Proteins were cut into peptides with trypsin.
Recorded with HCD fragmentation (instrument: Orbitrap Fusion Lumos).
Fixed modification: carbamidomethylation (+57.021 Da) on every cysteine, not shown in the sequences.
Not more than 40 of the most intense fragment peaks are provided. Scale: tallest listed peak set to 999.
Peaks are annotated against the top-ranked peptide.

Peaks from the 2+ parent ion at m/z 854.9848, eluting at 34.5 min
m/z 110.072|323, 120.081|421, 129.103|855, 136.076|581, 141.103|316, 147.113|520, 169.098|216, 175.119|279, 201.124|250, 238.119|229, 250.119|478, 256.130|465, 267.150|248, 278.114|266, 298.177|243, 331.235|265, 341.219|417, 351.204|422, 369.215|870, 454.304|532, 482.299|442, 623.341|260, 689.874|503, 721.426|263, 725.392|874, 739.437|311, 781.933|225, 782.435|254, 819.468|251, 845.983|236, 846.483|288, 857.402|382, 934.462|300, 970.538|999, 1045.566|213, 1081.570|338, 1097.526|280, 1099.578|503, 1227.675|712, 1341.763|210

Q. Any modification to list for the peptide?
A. Modifications to report: none.

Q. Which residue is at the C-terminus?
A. K = lysine.

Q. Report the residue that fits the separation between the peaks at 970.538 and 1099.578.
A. A residue mass of 129.043, that of glutamate (E), matches the observed gap of 129.040.

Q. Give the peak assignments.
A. Imm-H at 110.072, y(1)-H2O at 129.103, Imm-Y at 136.076, a(2) at 141.103, y(1) at 147.113, b(2) at 169.098, int(SL) at 201.124, b(3)-H2O at 238.119, b(3) at 256.130, int(PSL) at 298.177, y(3) at 331.235, a(4) at 341.219, b(4)-H2O at 351.204, b(4) at 369.215, a(5) at 454.304, b(5) at 482.299, y(5) at 623.341, b(12) 2+ at 689.874, b(7)-H2O at 721.426, b(13) 2+ at 725.392, b(7) at 739.437, b(14) 2+ at 781.933, b(14) 2+ isotope at 782.435, y(14) 2+ at 819.468, precursor-H2O 2+ at 845.983, precursor-H2O 2+ isotope at 846.483, y(8) at 970.538, y(9)-H2O at 1081.570, y(9) at 1099.578, y(10) at 1227.675

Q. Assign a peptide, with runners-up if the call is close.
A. APSLIKEPLHYEAIK [almost certain]